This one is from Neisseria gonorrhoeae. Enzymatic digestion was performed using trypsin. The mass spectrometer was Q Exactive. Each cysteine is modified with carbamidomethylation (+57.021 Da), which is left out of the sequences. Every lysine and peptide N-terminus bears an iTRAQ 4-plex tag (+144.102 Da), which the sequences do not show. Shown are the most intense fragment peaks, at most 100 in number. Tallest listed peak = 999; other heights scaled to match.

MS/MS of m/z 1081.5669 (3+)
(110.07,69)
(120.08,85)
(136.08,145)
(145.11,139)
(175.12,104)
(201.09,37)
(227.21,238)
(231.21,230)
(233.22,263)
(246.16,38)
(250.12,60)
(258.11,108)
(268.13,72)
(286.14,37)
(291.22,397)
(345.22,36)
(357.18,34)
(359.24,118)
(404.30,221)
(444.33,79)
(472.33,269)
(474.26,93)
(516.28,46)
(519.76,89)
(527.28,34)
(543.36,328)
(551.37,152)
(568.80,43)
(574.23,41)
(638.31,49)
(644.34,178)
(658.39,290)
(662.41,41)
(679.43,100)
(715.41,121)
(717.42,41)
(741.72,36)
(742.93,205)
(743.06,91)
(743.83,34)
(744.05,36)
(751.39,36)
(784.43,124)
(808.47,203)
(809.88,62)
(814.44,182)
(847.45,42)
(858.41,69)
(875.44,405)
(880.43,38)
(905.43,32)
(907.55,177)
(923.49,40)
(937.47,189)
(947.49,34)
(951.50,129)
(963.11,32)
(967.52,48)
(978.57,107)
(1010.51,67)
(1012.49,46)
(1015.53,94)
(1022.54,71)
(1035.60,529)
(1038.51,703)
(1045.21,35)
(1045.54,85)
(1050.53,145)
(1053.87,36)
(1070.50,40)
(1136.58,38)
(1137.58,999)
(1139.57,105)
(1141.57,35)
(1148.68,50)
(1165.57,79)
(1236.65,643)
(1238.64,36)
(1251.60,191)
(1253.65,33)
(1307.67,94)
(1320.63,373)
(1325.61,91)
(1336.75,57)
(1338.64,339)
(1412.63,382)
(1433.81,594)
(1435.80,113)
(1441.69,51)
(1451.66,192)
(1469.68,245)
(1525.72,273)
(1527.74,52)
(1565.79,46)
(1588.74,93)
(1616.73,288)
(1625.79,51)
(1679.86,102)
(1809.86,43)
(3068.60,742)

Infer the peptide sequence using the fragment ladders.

Taking the precursor at m/z 1081.5669 with its charge of 3+, we get a neutral mass of 3241.679 Da.

In the y series, reading runs from the C-terminus and begins at water plus a proton (19.018):
y1 291.22: +272.20 = K(+144.10)
y2 404.30: +113.08 = L/I
y3 551.37: +147.07 = F
y4 679.43: +128.06 = Q
y5 808.47: +129.04 = E
y6 907.55: +99.08 = V
y7 978.57: +71.02 = A
y8 1035.60: +57.03 = G
y9 1148.68: +113.08 = L/I
y11 1336.75: +188.07 = a gap, perhaps G + M, or S + T
y12 1433.81: +97.06 = P
MH+ exceeds the last y ion by 1808.88, corresponding to a stretch of undetermined residues

b series, N-terminal residue first, counted from a proton (1.007):
b1 246.16: +245.15 = T with the terminal +144.10
b2 359.24: +113.08 = L/I
b3 472.33: +113.09 = L/I
b4 543.36: +71.03 = A
b5 658.39: +115.03 = a gap consistent with D
b6 715.41: +57.02 = G
b7 875.44: +160.03 = C(+57.02)
b8 1038.51: +163.07 = Y
b9 1137.58: +99.07 = V
b10 1236.65: +99.07 = V
b11 1307.67: +71.02 = A
b 1809.86: +502.19 = a stretch of undetermined residues

Together the steps give TLLA[gap 115.03]GCYVVA[gap 502.19]P[gap 188.07]LGAVEQFLK, with each open stretch written as its mass. I and L are not distinguished.

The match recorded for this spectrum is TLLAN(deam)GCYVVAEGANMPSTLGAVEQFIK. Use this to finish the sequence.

N(deam) weighs 115.027, for the gap of 115.03.
EGANM weighs 502.185, for the gap of 502.19.
ST weighs 188.080, for the gap of 188.07.
The whole peptide comes to 3241.661 Da, against 3241.679 measured.

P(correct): 99%
Labelled peaks:
m/z 291.22: y1+
m/z 404.30: y2+
m/z 551.37: y3+
m/z 679.43: y4+
m/z 808.47: y5+
m/z 907.55: y6+
m/z 978.57: y7+
m/z 1035.60: y8+
m/z 1148.68: y9+
m/z 1336.75: y11+
m/z 1433.81: y12+
m/z 717.42: y12++
m/z 246.16: b1+
m/z 359.24: b2+
m/z 472.33: b3+
m/z 543.36: b4+
m/z 658.39: b5+
m/z 715.41: b6+
m/z 875.44: b7+
m/z 1038.51: b8+
m/z 1137.58: b9+
m/z 1236.65: b10+
m/z 1307.67: b11+
m/z 1809.86: b16+
m/z 662.41: y4-NH3+
m/z 858.41: b7-NH3+
m/z 444.33: a3+
m/z 847.45: a7+
m/z 1010.51: a8+
m/z 201.09: int(AE)
m/z 258.11: int(EQ)
m/z 268.13: int(PST-H2O)
m/z 286.14: int(PST)
m/z 357.18: int(VEQ)
m/z 527.28: int(PSTLGA)
m/z 120.08: Imm-F
m/z 136.08: Imm-Y
m/z 145.11: intact tag